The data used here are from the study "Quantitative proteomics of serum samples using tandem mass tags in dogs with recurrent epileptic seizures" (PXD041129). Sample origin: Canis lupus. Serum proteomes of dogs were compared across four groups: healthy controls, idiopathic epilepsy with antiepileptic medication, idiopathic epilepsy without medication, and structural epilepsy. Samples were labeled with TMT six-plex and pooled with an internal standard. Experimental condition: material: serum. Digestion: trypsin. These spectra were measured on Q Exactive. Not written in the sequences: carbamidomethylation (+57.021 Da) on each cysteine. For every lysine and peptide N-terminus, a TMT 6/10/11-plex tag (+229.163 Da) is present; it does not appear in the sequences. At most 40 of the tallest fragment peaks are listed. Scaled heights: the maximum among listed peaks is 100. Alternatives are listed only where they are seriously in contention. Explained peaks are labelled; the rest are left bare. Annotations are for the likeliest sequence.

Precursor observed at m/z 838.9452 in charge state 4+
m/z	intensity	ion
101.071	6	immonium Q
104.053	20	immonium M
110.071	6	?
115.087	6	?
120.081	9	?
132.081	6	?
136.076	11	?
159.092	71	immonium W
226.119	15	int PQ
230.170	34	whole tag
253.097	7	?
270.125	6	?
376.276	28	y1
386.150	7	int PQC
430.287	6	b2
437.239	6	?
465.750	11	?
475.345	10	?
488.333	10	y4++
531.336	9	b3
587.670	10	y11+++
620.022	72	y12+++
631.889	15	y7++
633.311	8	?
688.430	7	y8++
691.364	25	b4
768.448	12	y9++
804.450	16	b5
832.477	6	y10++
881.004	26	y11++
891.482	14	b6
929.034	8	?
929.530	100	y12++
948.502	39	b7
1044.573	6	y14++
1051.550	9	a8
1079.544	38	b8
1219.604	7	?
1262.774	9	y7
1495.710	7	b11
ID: SITCISGMWTEPPQCIATDELKK (0.99)
Mods: only the fixed ones; Error: +0.9 ppm; Backbone bonds with an ion: 16 of 22; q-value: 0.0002; From protein: Complement factor H (CFH, A0A8C0S2A6); Location: 727-749; Observed mass: 3351.752 Da; Stretches of unproven order: S1-I2, T10-E11, A17-D19, E20-K22